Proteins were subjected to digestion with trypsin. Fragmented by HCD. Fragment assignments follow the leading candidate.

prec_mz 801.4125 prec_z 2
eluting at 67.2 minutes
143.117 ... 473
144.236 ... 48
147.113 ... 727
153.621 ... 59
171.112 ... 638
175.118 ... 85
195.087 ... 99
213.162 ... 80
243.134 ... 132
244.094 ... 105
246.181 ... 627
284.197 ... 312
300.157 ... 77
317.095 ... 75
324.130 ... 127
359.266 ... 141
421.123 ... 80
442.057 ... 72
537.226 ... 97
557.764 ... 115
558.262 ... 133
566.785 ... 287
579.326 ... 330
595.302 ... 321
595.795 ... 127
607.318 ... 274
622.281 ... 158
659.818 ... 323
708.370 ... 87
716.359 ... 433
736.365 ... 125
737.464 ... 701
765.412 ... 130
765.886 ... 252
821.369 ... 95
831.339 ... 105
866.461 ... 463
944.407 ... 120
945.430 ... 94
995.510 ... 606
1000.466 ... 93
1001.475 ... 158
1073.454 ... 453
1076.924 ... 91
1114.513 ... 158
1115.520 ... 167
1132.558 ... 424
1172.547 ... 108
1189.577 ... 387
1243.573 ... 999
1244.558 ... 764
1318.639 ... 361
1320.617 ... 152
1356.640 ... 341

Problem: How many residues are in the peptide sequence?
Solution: 14 residues.

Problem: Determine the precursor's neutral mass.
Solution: 1600.810 Da, i.e. (m/z − 1.00728) × 2.

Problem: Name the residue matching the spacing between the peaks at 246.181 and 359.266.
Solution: With a residue mass of 113.084, leucine or isoleucine (L/I) matches the gap of 113.085.

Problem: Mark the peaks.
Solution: 147.113 -> y1 +K | 246.181 -> y2 +V | 359.266 -> y3 +I | 765.412 -> y6 +YNE | 866.461 -> y7 +T | 995.510 -> y8 +E | 1132.558 -> y9 +H | 566.785 -> y9^2 | 1189.577 -> y10 +G | 595.302 -> y10^2 | 1318.639 -> y11 +E | 659.818 -> y11^2 | 716.359 -> y12^2 +I | 765.886 -> y13^2 +V | 171.112 -> b2 +AV | 284.197 -> b3 +I | 607.318 -> b6 +EGH | 736.365 -> b7 +E | 1000.466 -> b9 +TY | 1114.513 -> b10 +N | 557.764 -> b10^2 | 1243.573 -> b11 +E | 622.281 -> b11^2 | 1356.640 -> b12 +I | 1115.520 -> y9-NH3 | 1172.547 -> y10-NH3 | 143.117 -> a2 | 579.326 -> a6 | 708.370 -> a7 | 195.087 -> internal-GH | 243.134 -> internal-IE | 244.094 -> internal-NE | 300.157 -> internal-IEG | 324.130 -> internal-EGH | 558.262 -> b10^2+i

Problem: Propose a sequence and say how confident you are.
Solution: AVIEGHETYNEIVK
Reliability: firm, 99%
Could also be: none in contention

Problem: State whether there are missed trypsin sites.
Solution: Missed cleavages: none.